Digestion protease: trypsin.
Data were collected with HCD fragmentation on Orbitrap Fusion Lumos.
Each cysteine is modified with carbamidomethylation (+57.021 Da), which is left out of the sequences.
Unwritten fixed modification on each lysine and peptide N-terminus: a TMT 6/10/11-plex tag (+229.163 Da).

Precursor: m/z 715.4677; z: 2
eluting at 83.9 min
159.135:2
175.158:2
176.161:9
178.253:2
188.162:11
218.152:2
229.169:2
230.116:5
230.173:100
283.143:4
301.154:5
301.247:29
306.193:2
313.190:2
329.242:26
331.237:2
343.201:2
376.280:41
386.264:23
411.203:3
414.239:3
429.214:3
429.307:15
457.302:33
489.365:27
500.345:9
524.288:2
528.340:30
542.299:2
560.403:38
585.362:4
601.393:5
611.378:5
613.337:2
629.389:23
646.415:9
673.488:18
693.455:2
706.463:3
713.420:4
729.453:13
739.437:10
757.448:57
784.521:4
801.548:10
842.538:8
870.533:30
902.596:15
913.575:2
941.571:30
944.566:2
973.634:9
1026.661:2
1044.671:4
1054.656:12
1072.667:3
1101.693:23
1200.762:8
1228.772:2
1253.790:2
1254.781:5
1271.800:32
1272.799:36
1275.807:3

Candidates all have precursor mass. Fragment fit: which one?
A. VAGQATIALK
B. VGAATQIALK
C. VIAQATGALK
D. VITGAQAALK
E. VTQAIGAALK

It is B, VGAATQIALK. Counting the matched b and y ions gives 13 for A, 18 for B, 8 for C, 8 for D and 10 for E.

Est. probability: 0.99
Assignments: int. TQ 230.116, intact tag 230.173, int. ATQ-H2O 283.143, int. ATQ 301.154, a1 301.247, int. QIA 313.190, b1 329.242, int. TQI 343.201, y1 376.280, b2 386.264, int. ATQI 414.239, a3 429.307, b3 457.302, y2 489.365, a4 500.345, b4 528.340, y3 560.403, a5 601.393, b5-H2O 611.378, b5 629.389, y4 673.488, prec-H2O++ 706.463, a6 729.453, b6-H2O 739.437, b6 757.448, y5-NH3 784.521, y5 801.548, a7 842.538, b7 870.533, y6 902.596, a8 913.575, b8 941.571, y7 973.634, y8-H2O 1026.661, y8 1044.671, b9 1054.656, y9 1101.693